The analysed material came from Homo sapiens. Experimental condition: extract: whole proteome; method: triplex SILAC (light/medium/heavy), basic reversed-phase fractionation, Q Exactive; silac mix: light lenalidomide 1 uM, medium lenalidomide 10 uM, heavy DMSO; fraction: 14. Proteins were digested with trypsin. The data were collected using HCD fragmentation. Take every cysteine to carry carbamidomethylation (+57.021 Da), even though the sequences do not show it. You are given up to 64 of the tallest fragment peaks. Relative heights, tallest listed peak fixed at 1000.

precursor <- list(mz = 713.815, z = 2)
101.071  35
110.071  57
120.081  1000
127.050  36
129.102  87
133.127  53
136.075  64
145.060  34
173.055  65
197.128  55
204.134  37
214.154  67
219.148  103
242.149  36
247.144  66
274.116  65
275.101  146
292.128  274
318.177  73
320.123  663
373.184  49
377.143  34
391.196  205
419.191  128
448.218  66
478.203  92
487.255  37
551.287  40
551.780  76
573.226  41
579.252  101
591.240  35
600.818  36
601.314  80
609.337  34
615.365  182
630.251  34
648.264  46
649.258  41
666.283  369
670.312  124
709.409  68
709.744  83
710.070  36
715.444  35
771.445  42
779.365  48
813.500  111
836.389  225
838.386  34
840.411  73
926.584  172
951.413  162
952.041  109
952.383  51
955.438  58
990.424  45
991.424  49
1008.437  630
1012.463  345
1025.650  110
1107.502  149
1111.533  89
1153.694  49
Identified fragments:
imm. F 120.08
b3 320.12
y10 1008.44
y6 666.28
a3 292.13
y8 836.39
a4 391.20
y9 951.41
y11 1107.50
b4 419.19
int. FV-CO 219.15
y5 579.25
y4 478.20
y1-H2O 129.10
y3 318.18
int. FV 247.14
b2 173.06
y10-NH3 991.42
y7 779.37
b7 648.26
y10-H2O 990.42
y6-NH3 649.26
b6-H2O 573.23
y2 204.13
b6 591.24
b7-H2O 630.25
a2 145.06
Best match: N(deam)GFVGDGISTCNGK (very high, 99%)
Calculated mass: 1425.6194 Da
Matched intensity: 63%
Backbone bonds with an ion: 11 of 13
Stretches of unproven order: N1-G2, G13-K14